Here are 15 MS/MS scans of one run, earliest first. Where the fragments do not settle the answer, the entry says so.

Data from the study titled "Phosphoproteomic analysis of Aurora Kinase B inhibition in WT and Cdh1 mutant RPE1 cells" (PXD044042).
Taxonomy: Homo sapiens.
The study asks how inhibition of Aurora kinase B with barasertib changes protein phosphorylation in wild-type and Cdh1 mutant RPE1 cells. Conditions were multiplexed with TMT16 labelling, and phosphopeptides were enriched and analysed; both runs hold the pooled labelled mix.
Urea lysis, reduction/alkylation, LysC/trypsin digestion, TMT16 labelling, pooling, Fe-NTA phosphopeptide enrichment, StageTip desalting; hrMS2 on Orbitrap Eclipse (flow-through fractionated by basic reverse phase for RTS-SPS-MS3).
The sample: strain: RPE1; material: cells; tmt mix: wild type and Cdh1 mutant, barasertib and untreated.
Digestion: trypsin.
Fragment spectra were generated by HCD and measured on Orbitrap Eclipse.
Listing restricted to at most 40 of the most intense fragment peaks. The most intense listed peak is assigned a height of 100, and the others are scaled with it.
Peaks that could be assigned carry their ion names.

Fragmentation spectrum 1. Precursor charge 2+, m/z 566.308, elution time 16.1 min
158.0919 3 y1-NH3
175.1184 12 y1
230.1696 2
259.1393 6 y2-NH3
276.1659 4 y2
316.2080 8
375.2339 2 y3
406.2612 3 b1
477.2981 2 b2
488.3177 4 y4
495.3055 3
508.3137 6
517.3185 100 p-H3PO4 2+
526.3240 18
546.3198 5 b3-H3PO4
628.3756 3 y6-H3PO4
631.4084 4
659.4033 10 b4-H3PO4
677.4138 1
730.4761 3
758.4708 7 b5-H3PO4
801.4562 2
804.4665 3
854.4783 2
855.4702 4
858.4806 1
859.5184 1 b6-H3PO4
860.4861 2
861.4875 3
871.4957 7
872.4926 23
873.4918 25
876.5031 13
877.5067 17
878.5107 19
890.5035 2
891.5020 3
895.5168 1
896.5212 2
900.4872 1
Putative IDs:
  (+304.21)-TAS(+79.97)LVTR (0.99)
Intensity explained: 48%; Measured neutral mass: 1130.601 Da

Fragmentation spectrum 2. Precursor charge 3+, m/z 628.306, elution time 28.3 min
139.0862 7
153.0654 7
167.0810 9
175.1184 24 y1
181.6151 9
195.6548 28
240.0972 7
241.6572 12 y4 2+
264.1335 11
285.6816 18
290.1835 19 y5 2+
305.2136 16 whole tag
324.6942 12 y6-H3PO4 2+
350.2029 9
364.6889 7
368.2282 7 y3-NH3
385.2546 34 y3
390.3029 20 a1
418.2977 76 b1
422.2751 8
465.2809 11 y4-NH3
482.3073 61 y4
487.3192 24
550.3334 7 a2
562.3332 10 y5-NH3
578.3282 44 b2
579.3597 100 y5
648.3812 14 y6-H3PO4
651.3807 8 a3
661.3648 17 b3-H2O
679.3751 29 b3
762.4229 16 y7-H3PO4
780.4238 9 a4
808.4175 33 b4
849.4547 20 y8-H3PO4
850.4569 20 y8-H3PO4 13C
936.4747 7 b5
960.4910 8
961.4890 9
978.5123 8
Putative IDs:
  (+304.21)-IC(+57.02)TEQSNS(+79.97)PPPIR (0.99)
Intensity explained: 79%; Measured neutral mass: 1881.896 Da

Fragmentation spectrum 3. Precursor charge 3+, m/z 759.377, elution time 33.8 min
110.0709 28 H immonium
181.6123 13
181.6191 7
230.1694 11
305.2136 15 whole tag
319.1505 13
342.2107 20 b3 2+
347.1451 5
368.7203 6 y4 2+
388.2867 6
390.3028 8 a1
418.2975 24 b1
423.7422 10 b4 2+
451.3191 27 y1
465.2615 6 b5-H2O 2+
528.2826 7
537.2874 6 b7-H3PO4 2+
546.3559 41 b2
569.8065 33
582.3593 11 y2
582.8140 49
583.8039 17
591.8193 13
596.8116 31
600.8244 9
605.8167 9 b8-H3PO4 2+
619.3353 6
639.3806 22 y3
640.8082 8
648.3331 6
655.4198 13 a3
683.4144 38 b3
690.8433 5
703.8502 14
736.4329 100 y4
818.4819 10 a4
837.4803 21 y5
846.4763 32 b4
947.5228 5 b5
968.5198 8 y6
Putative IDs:
  (+304.21)-LQHYTS(+79.97)GHMTPGMK(+304.21) (0.80)
  (+304.21)-LQHYT(+79.97)SGHMTPGMK(+304.21) (0.20)
Positional isomers that this scan does not fully resolve.
Measured neutral mass: 2275.109 Da

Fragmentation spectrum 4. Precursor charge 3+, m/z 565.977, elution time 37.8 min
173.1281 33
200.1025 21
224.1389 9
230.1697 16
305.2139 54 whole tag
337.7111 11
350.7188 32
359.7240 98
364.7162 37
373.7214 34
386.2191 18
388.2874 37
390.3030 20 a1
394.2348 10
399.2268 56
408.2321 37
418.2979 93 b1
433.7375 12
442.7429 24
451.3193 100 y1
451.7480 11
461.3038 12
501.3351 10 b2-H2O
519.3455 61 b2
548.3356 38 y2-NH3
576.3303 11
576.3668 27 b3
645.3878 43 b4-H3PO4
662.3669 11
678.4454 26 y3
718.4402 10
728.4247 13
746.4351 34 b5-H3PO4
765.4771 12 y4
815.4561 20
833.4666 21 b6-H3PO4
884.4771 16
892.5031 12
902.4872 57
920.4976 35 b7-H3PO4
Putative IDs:
  (+304.21)-LTGS(+79.97)TSSLNK(+304.21) (0.80)
  (+304.21)-LTGST(+79.97)SSLNK(+304.21) (0.15)
Positional isomers that this scan does not fully resolve.
Measured neutral mass: 1694.909 Da

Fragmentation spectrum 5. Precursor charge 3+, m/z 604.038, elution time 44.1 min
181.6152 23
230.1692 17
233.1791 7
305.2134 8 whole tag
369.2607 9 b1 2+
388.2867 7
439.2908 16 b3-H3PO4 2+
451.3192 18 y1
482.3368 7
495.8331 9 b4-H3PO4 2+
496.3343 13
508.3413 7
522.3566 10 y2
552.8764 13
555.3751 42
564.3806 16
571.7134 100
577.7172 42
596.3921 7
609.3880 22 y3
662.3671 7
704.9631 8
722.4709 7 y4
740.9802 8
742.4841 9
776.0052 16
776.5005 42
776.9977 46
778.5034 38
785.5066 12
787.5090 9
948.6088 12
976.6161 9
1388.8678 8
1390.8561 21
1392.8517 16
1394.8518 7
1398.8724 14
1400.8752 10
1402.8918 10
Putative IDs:
  (+304.21)-K(+304.21)AS(+79.97)LLSAK(+304.21) (0.90)
Intensity explained: 14%; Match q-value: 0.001; Measured neutral mass: 1809.092 Da

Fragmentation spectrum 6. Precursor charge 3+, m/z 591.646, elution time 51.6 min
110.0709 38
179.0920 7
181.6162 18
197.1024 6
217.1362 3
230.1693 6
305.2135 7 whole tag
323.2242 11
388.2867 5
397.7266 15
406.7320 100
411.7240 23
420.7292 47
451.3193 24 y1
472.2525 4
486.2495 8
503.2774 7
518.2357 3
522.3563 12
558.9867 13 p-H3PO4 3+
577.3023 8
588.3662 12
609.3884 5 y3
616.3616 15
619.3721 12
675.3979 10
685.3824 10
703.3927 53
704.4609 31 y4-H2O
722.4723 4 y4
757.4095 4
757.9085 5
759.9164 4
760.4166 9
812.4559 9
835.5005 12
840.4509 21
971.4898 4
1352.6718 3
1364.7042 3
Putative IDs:
  (+304.21)-M(+15.99)WY(+79.97)GLLGTK(+304.21) (0.75)
  (+304.21)-M(+15.99)WYGLLGT(+79.97)K(+304.21) (0.15)
Positional isomers that this scan does not fully resolve.
Measured neutral mass: 1771.916 Da

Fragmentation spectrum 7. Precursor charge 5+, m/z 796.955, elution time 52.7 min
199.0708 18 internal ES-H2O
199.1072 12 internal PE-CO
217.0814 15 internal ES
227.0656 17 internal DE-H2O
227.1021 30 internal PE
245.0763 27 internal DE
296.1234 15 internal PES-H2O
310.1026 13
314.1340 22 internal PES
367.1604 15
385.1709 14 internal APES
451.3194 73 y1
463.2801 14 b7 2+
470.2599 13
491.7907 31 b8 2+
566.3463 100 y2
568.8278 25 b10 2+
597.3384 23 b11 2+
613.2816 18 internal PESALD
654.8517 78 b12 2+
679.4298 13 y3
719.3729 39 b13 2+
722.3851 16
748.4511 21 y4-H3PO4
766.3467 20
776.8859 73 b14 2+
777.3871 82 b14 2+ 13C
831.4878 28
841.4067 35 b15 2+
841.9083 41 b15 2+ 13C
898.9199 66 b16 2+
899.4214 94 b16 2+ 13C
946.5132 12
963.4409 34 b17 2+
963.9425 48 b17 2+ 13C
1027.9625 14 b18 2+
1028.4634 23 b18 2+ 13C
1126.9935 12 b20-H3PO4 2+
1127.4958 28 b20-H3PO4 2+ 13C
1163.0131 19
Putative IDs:
  (+304.21)-GARPPAAGPGGDEDEDEEDT(+79.97)APESALDTS(+79.97)LDK(+304.21) (0.40)
  (+304.21)-GARPPAAGPGGDEDEDEEDTAPES(+79.97)ALDTS(+79.97)LDK(+304.21) (0.25)
  (+304.21)-GARPPAAGPGGDEDEDEEDTAPESALDT(+79.97)S(+79.97)LDK(+304.21) (0.20)
Positional isomers that this scan does not fully resolve.
Measured neutral mass: 3979.739 Da

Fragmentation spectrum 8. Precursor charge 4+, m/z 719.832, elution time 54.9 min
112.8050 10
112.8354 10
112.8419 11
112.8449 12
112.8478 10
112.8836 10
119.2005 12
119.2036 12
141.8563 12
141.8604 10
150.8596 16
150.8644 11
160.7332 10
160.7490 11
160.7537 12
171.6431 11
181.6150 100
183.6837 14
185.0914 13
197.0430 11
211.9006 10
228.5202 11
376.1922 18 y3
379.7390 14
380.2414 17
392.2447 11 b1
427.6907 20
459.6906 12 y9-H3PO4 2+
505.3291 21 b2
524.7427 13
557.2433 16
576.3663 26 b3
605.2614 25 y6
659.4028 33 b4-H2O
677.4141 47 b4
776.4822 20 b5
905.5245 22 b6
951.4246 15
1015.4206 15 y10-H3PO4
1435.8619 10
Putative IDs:
  (+304.21)-SLATVETQNPSFSPPS(+79.97)PM(+15.99)GGDSNR (0.85)
Intensity explained: 36%; Measured neutral mass: 2875.299 Da

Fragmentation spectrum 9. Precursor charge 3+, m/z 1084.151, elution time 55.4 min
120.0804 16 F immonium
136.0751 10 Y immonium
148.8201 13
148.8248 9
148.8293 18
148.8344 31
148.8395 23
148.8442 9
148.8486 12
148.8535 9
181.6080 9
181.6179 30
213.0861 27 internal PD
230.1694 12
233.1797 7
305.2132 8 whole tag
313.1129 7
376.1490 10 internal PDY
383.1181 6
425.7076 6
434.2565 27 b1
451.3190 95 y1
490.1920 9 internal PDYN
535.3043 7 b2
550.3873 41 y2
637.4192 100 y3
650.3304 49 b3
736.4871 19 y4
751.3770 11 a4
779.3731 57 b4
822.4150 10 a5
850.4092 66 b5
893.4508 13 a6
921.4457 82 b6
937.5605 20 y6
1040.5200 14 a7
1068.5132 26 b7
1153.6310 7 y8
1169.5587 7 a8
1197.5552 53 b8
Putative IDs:
  (+304.21)-ETDEAAFEPDYNES(+79.97)DSESNVSVK(+304.21) (0.65)
  (+304.21)-ETDEAAFEPDY(+79.97)NESDSESNVSVK(+304.21) (0.25)
  (+304.21)-ETDEAAFEPDYNESDS(+79.97)ESNVSVK(+304.21) (0.10)
Positional isomers that this scan does not fully resolve.
Measured neutral mass: 3249.431 Da

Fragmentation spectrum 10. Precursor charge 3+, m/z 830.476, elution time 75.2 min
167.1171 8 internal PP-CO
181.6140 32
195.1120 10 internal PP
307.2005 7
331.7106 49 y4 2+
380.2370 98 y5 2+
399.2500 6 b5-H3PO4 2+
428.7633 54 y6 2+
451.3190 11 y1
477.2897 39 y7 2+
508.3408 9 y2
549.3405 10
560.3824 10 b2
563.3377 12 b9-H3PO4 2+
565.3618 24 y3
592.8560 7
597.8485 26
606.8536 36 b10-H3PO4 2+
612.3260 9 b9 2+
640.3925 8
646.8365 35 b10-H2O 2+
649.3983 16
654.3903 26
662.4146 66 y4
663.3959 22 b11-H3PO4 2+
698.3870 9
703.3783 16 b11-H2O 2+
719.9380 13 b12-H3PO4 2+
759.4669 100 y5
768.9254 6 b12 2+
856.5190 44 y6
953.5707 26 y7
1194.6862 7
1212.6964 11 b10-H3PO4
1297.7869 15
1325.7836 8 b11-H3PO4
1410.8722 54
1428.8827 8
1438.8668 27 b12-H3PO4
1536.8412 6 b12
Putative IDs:
  (+304.21)-VRPAS(+79.97)TGGLSLLPPPPGGK(+304.21) (0.90)
  (+304.21)-VRPAST(+79.97)GGLSLLPPPPGGK(+304.21) (0.05)
Positional isomers that this scan does not fully resolve.
Intensity explained: 77%; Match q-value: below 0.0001; Measured neutral mass: 2488.406 Da

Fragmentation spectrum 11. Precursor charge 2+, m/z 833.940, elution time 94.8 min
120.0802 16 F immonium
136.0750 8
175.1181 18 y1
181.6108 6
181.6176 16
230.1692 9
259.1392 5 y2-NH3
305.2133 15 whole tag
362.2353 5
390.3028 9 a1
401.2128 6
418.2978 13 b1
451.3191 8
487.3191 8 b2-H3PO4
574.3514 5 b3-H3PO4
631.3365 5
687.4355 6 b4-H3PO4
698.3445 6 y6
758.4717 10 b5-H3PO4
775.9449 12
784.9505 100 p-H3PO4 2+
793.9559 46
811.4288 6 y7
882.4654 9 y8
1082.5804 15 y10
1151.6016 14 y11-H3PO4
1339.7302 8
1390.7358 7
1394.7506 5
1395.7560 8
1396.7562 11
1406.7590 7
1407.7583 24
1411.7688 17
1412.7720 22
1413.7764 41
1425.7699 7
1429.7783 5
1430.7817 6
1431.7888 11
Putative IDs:
  (+304.21)-LS(+79.97)SLALSSFTTR (0.98)
Intensity explained: 46%; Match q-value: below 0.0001; Measured neutral mass: 1665.865 Da

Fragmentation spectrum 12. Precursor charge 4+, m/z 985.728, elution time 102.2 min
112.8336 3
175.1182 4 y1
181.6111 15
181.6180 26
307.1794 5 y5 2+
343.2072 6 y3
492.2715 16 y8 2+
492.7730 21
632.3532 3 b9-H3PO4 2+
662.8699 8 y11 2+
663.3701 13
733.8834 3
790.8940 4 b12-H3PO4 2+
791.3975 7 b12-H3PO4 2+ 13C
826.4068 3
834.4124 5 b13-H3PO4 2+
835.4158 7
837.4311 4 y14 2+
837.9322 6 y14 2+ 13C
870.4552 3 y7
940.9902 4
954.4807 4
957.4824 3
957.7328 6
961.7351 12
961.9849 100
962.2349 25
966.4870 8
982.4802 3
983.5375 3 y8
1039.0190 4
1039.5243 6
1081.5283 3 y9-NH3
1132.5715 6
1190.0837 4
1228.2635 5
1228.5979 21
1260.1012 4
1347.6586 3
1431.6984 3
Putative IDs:
  (+304.21)-SYSRPSS(+79.97)VISDDSVLSSDSFDLLDLQENRPAR (0.25)
  (+304.21)-SYSRPS(+79.97)SVISDDSVLSSDSFDLLDLQENRPAR (0.20)
  (+304.21)-S(+79.97)YSRPSSVISDDSVLSSDSFDLLDLQENRPAR (0.20)
  (+304.21)-SYS(+79.97)RPSSVISDDSVLSSDSFDLLDLQENRPAR (0.15)
Positional isomers that this scan does not fully resolve.
Measured neutral mass: 3938.883 Da

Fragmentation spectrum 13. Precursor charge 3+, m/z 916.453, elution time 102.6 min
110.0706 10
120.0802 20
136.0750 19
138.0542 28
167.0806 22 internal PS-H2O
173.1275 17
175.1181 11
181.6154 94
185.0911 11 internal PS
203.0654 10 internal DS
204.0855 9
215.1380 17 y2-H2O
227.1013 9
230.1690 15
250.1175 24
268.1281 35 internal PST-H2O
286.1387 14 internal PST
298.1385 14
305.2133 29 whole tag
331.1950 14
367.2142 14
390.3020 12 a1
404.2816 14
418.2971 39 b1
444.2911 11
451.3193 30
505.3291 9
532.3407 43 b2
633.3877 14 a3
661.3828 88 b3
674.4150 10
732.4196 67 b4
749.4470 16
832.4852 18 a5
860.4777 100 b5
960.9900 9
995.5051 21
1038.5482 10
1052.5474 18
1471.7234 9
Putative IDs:
  (+304.21)-LNEAQPSTIATSMRDSLIDS(+79.97)LT (0.60)
Measured neutral mass: 2746.337 Da

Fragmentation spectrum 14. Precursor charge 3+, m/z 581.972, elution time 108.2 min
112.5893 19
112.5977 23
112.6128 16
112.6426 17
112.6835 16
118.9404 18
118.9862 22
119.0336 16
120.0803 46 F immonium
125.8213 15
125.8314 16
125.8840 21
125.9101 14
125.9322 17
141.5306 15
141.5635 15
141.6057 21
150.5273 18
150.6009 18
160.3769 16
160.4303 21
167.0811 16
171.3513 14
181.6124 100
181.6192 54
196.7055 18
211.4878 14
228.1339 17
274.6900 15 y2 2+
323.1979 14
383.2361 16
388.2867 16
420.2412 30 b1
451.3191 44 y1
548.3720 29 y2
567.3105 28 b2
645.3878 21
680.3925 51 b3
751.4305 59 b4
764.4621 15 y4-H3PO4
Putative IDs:
  (+304.21)-DFLAMFS(+79.97)PK(+304.21) (0.99)
Intensity explained: 33%; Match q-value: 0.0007; Measured neutral mass: 1742.894 Da

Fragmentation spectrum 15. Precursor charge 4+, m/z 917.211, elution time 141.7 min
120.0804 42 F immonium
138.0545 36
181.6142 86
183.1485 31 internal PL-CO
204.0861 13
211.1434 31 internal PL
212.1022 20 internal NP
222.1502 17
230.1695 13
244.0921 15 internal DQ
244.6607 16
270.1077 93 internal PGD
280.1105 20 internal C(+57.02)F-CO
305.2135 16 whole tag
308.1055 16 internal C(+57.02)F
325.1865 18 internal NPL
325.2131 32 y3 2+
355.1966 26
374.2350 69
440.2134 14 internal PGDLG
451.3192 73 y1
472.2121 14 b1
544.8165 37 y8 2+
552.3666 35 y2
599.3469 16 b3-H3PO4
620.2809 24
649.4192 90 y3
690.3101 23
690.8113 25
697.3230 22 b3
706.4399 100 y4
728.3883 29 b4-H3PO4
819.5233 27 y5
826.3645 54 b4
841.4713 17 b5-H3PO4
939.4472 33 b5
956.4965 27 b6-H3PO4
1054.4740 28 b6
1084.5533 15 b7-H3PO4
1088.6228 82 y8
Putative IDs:
  (+304.21)-S(+79.97)PQELDQGTGAALC(+57.02)FFNPLFPGDLGPTK(+304.21) (0.90)
Intensity explained: 75%; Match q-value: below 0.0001; Measured neutral mass: 3664.815 Da